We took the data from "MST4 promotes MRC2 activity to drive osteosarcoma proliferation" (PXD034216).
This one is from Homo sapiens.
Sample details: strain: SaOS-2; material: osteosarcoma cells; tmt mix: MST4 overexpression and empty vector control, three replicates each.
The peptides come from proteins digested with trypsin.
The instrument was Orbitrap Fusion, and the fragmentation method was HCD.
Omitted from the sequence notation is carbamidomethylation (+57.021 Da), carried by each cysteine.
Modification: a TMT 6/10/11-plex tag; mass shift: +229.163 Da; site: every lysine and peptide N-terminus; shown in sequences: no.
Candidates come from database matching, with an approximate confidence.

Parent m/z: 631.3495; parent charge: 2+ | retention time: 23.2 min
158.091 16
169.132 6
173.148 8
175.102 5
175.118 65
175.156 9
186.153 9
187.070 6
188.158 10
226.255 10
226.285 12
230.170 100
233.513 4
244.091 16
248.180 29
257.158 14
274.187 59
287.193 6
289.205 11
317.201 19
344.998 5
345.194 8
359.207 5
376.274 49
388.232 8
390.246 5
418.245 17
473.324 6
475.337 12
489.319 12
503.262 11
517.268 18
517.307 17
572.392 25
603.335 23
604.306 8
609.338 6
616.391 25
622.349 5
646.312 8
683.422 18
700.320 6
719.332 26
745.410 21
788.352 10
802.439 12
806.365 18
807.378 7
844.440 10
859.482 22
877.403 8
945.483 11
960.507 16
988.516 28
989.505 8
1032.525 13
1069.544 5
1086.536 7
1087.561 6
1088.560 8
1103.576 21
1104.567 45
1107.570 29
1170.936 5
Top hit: STVVEGGEVR (high)
Precursor mass error: -2.6 ppm
Share of listed intensity explained: 48%
Cleavages seen: 9 of 9
From protein: Homeobox protein DLX-1 (DLX1, P56177)
Location: 111-120
Order not fixed by the main ion series: none
Fragment matches:
158.091: y1-NH3
175.118: y1
230.170: cleaved tag
244.091: internal-EGG
257.158: y2-NH3
274.187: y2
289.205: a1
317.201: b1
390.246: a2
418.245: b2
489.319: a3
517.268: y5
517.307: b3
616.391: b4
622.349: prec-H2O++
646.312: y6
802.439: b6
844.440: y8
859.482: b7
945.483: y9
988.516: b8
1087.561: b9
1088.560: b9 M+1